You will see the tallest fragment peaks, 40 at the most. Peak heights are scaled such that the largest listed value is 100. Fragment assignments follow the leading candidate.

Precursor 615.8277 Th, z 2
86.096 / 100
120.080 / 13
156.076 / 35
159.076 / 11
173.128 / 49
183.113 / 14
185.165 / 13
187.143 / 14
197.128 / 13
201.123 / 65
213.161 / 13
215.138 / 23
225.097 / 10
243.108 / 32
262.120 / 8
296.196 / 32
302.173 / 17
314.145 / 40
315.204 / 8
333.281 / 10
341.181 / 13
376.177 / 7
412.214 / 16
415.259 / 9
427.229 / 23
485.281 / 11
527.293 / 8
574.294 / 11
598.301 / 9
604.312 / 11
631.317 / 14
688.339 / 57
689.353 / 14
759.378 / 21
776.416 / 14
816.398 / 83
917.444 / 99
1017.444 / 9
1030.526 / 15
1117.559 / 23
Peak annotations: 156.076 (y1), 243.108 (y2), 314.145 (y3), 427.229 (y4), 574.294 (y5), 631.317 (y6), 688.339 (y7), 759.378 (y8), 816.398 (y9), 917.444 (y10), 1030.526 (y11), 1117.559 (y12), 201.123 (b2), 225.097 (y2-H2O), 183.113 (b2-H2O), 296.196 (b3-H2O), 173.128 (a2), 159.076 (internal TG), 187.143 (internal IT-CO), 197.128 (internal IT-H2O), 215.138 (internal IT), 262.120 (internal GGF), 302.173 (internal SIT), 86.096 (immonium L/I), 120.080 (immonium F)
Suggested sequence: ISITGAGGFIASH
Certainty: firm
Modified residues: none
Elemental formula: C55H87N15O17
Monoisotopic mass: 1229.6404 Da
From protein: GDP-mannose 3,5-epimerase (At5g28840, Q93VR3)
Protein positions: 30-42
Specificity: one end was not made by the enzyme

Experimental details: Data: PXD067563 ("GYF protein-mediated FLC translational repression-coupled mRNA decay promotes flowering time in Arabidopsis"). The sample was taken from Arabidopsis thaliana. GFP-Trap immunoprecipitation followed by mass spectrometry was used to identify proteins interacting with the GYF1 protein, which regulates FLC mRNA decay and translation and thereby flowering time in Arabidopsis. One-week-old gyf-1 seedlings complemented with pGYF1-GYF1-GFP were compared with wild-type seedlings lacking the GFP fusion, which served as a background control. Experimental condition: material: seedlings; time: 1 week old; genotype: wild type; treatment: GFP-Trap pull-down; extract: GFP-Trap immunoprecipitate, on-bead digest. Proteolysis: trypsin. How were the spectra acquired? On Orbitrap Eclipse, using HCD.